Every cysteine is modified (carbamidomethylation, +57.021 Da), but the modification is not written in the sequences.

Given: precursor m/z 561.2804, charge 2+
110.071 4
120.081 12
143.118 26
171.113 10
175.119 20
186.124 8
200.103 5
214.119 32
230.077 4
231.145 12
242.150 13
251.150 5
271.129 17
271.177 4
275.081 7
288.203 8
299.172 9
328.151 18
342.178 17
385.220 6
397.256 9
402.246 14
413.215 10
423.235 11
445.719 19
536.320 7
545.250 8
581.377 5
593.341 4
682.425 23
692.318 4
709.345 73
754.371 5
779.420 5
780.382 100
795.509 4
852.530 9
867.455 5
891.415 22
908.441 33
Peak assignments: [(780.382, "y6"), (709.345, "y5"), (908.441, "y7"), (214.119, "b2"), (891.415, "y7-NH3"), (175.119, "y1"), (342.178, "b3"), (402.246, "y3"), (242.150, "internal LQ"), (120.081, "imm. F"), (413.215, "b4"), (545.250, "y4-NH3"), (186.124, "a2"), (288.203, "y2"), (275.081, "internal CN"), (385.220, "y3-NH3"), (200.103, "internal QA"), (692.318, "y5-NH3"), (271.177, "y2-NH3")]
Suggested sequence: (+43.01)-GLQAFCNLR
Probability: 0.99
Modifications: carbamylation on the N-terminus
Calculated mass: 1120.5448 Da
Mass error: +1.3 ppm
Share of listed intensity explained: 65%
Cleavages seen: 6 of 8
Protein: Ras GTPase-activating protein 1 (RASA1, P20936)
Order not fixed by the main ion series: G1-L2, F5-C6

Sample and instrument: Taxon: Homo sapiens. Recorded for this sample: clinical group: histologically normal; time: fetal; material: placenta; extract: basic reversed-phase peptide fractionation; method: basic reversed-phase fractionation, LTQ Orbitrap Elite; fraction: 19. Proteolytic enzyme: trypsin. These are HCD spectra.